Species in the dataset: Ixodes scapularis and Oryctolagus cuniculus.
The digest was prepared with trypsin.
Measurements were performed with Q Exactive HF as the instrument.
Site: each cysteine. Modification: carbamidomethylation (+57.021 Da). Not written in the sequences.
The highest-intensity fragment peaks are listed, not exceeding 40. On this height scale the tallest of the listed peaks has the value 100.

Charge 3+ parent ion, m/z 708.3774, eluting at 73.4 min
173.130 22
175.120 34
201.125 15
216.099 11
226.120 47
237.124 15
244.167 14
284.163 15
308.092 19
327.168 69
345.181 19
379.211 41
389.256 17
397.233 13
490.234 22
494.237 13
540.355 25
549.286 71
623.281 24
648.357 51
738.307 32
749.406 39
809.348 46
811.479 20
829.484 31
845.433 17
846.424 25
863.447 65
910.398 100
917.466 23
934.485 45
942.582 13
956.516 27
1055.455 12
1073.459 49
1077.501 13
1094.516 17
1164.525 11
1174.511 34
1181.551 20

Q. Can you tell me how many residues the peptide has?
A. Peptide length = 19 residues.

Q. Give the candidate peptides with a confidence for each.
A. KLQAVTTSLSCANTVCTLR [near certain]

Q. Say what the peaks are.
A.
- y1, 175.120
- y3, 389.256
- y4, 549.286
- y5, 648.357
- y6, 749.406
- y7, 863.447
- y8, 934.485
- y9, 1094.516
- y10, 1181.551
- b5, 540.355
- b8, 829.484
- y7-H2O, 845.433
- y7-NH3, 846.424
- y8-NH3, 917.466
- y9-NH3, 1077.501
- y10-NH3, 1164.525
- b8-H2O, 811.479
- int. VT-CO, 173.130
- int. VT, 201.125
- int. NT, 216.099

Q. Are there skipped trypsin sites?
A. n = 1; after K1.

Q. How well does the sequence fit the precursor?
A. Taking 708.3698 as the calculated m/z, the error equals +10.8 ppm.